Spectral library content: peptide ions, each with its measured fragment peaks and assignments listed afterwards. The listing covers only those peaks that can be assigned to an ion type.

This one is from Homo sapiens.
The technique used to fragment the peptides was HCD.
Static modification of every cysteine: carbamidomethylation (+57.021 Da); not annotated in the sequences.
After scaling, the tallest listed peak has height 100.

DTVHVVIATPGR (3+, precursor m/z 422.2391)
1. 110.072/17 = immonium H
2. 112.087/1 = immonium R-NH3
3. 127.087/1 = internal-PG-CO
4. 145.097/3 = internal-AT-CO
5. 155.082/2 = internal-PG
6. 157.134/1 = internal-IA-CO
7. 158.093/3 = y1-NH3
8. 165.100/26 = y3²⁺
9. 173.093/5 = internal-AT
10. 175.119/26 = y1
11. 185.128/1 = internal-IA
12. 189.087/10 = a2
13. 199.072/1 = b2-H2O
14. 209.140/9 = internal-VH-CO
15. 215.113/3 = y2-NH3
16. 215.624/3 = y4²⁺
17. 217.082/7 = b2
18. 232.140/12 = y2
19. 237.135/19 = internal-VH
20. 242.139/1 = y5-H2O²⁺
21. 270.144/2 = internal-ATP
22. 298.139/1 = b3-H2O
23. 298.679/3 = y6-H2O²⁺
24. 312.170/18 = y3-NH3
25. 329.193/100 = y3
26. 336.203/16 = internal-VHV
27. 338.182/3 = internal-TVH
28. 412.228/2 = y4-H2O
29. 425.213/7 = a4
30. 430.241/38 = y4
31. 435.197/6 = b4-H2O
32. 453.209/44 = b4
33. 466.278/2 = y9-H2O²⁺
34. 475.282/3 = y9²⁺
35. 483.268/34 = y5-H2O
36. 501.279/49 = y5
37. 524.284/10 = a5
38. 534.268/6 = b5-H2O
39. 552.278/66 = b5
40. 596.352/10 = y6-H2O
41. 614.363/15 = y6
42. 623.347/3 = a6
43. 633.330/4 = b6-H2O
44. 651.347/71 = b6
45. 695.422/9 = y7-H2O
46. 713.427/5 = y7
47. 764.431/25 = b7
48. 812.503/3 = y8
49. 835.474/13 = b8
Confidence: 99%

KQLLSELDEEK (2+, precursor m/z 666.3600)
1. 129.102/100 = y1-H2O
2. 130.086/15 = y1-NH3
3. 147.112/31 = y1
4. 201.123/5 = internal-LS
5. 214.154/14 = internal-QL-CO
6. 217.080/7 = internal-SE
7. 239.149/14 = b2-H2O
8. 240.133/25 = b2-NH3
9. 242.148/8 = internal-QL
10. 257.160/11 = b2
11. 258.144/10 = y2-H2O
12. 276.155/15 = y2
13. 355.232/8 = internal-QLL
14. 370.241/8 = b3
15. 387.186/10 = y3-H2O
16. 405.194/9 = y3
17. 483.330/9 = b4
18. 593.295/9 = b10²⁺
19. 633.310/9 = y5
20. 657.349/47 = p-H2O²⁺
21. 657.845/57 = p-NH3²⁺
22. 762.357/11 = y6
23. 849.379/55 = y7
24. 962.469/42 = y8
25. 1075.549/81 = y9
26. 1185.604/11 = b10
27. 1186.593/30 = y10-NH3
28. 1203.605/31 = y10
Confidence: 90%

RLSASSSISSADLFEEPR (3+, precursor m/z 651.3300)
1. 120.082/19 = immonium F
2. 141.067/3 = internal-SA-H2O
3. 158.094/20 = y1-NH3
4. 159.078/5 = internal-SA
5. 173.130/4 = internal-LS-CO
6. 175.121/5 = y1
7. 201.125/8 = internal-LS
8. 255.147/7 = y2-NH3
9. 272.173/58 = y2
10. 274.104/6 = internal-SAD
11. 401.217/9 = y3
12. 445.244/4 = b9²⁺
13. 530.263/51 = y4
14. 671.343/6 = b7-H2O
15. 677.330/100 = y5
16. 689.355/30 = b7
17. 790.413/35 = y6
18. 802.438/17 = b8
19. 871.464/7 = b9-H2O
20. 889.470/6 = b9
21. 905.443/39 = y7
22. 976.489/19 = b10
23. 1063.523/18 = y9
24. 1150.528/6 = y10
25. 1162.555/45 = b12
Confidence: 90%

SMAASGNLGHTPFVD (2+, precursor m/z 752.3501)
1. 143.082/29 = internal-AA
2. 191.085/55 = a2
3. 219.081/86 = b2
4. 233.114/66 = y2
5. 290.118/100 = b3
6. 361.155/52 = b4
7. 430.176/15 = b5-H2O
8. 448.188/22 = b5
9. 477.236/40 = y4
10. 578.285/15 = y5
11. 627.290/33 = b13-H2O²⁺
12. 636.296/65 = b13²⁺
13. 643.312/35 = y13²⁺
14. 676.825/19 = b14-H2O²⁺
15. 677.330/24 = b14-H2O²⁺ 13C
16. 685.831/50 = b14²⁺
17. 732.336/18 = b8
18. 743.345/33 = p-H2O²⁺
19. 772.364/53 = y7
20. 885.441/23 = y8
21. 999.494/15 = y9
22. 1027.464/46 = b11
23. 1056.512/50 = y10
24. 1125.541/16 = y11-H2O
25. 1143.547/91 = y11
26. 1214.587/46 = y12
27. 1254.567/13 = b13-NH3
28. 1271.588/71 = b13
29. 1285.614/39 = y13
Confidence: 99%